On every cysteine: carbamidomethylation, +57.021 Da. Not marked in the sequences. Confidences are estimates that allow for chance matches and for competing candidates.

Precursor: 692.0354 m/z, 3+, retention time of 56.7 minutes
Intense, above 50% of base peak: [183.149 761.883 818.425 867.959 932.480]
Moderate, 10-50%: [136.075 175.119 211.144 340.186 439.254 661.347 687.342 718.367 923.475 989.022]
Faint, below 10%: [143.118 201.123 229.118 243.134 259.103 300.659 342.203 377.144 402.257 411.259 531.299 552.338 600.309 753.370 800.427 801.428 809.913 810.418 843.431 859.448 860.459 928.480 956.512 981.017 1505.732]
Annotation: y1 = 175.119; y3 = 402.257; y4 = 531.299; y7 = 860.459; y11++ = 661.347; y12++ = 718.367; y13++ = 761.883; y14++ = 818.425; y15++ = 867.959; y16++ = 932.480; y17++ = 989.022; b2 = 211.144; b3 = 340.186; b4 = 439.254; b5 = 552.338; y7-NH3 = 843.431; y8-NH3 = 956.512; y13-NH3 = 1505.732; y13-NH3++ = 753.370; y14-NH3++ = 809.913; y15-NH3++ = 859.448; y16-H2O++ = 923.475; a2 = 183.149; a4 = 411.259; int(IS) = 201.123; int(EV) = 229.118; int(LE) = 243.134; int(SNG) = 259.103; int(LEV) = 342.203; immonium Y = 136.075; y14-NH3++ 13C = 810.418
Proposed sequence: PLEVISNGYQISLEEARR (confidence 99%)
PTMs: none | Calculated mass: 2073.0855 Da | Intensity explained: 92% | Backbone bonds with an ion: 11 of 17 | Cleavage: one end was not made by the enzyme

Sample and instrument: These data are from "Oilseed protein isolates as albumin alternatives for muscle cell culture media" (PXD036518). Experimental condition: organism: Brassica napus; material: rapeseed protein isolate; extract: alkaline extraction, acid precipitation, soluble at pH 7.2, ultrafiltration 3 kDa. The sample was digested using trypsin. The peptide ions were fragmented by HCD; the mass spectrometer was Orbitrap Exploris 480.